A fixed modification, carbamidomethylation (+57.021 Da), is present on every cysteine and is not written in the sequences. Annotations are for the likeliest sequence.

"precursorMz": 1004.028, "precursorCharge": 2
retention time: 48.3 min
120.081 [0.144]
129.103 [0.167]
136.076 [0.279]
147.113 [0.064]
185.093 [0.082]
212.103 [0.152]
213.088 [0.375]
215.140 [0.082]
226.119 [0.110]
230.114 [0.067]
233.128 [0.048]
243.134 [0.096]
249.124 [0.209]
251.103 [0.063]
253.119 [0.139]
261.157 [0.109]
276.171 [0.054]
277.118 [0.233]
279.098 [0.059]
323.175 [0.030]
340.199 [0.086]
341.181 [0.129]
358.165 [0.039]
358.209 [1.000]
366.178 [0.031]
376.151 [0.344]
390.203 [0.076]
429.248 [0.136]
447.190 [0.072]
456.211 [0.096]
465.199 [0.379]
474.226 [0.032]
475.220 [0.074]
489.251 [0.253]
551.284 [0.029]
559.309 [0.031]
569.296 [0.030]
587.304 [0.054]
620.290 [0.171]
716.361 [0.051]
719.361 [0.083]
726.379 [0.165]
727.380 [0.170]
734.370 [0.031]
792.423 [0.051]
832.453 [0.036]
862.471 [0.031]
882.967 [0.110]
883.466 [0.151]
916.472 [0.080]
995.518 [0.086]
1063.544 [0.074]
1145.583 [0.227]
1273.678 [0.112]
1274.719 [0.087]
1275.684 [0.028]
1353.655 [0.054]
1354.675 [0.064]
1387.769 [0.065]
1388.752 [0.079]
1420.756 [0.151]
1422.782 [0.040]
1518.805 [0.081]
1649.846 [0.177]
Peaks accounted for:
mz,ion
120.081,Imm-F
129.103,y1-H2O
147.113,y1
212.103,internal PN
215.140,a2
243.134,b2
261.157,y2
276.171,internal FK
340.199,y3-H2O
341.181,y3-NH3
358.209,y3
456.211,b5-H2O
474.226,b5
489.251,y4
559.309,a6
569.296,b6-H2O
587.304,b6
620.290,y5
716.361,b7-H2O
719.361,y6
734.370,b7
832.453,y7
862.471,b8
882.967,y16²⁺
883.466,y16²⁺ iso1
995.518,precursor-NH3²⁺
1145.583,y10
1273.678,y11
1387.769,b13
1420.756,y12
1518.805,b14
1649.846,b15
Proposed peptide: LESGSIFKGQQLVMMPNK
Confidence in the match: secure
Modifications: none
Intensity explained: 52%
Bonds covered: 12 of 17
Protein match: Eukaryotic peptide chain release factor GTP-binding subunit ERF3B (GSPT2, Q8IYD1)
Residues: 450-467
Protein's organism: Homo sapiens
Neutral mass: 2006.041 Da
Order taken from the database: L1-E2, S3-S5, G9-Q11

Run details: Sampled organism(s): Homo sapiens. Enzymatic digestion was performed using trypsin. Fragmentation = HCD.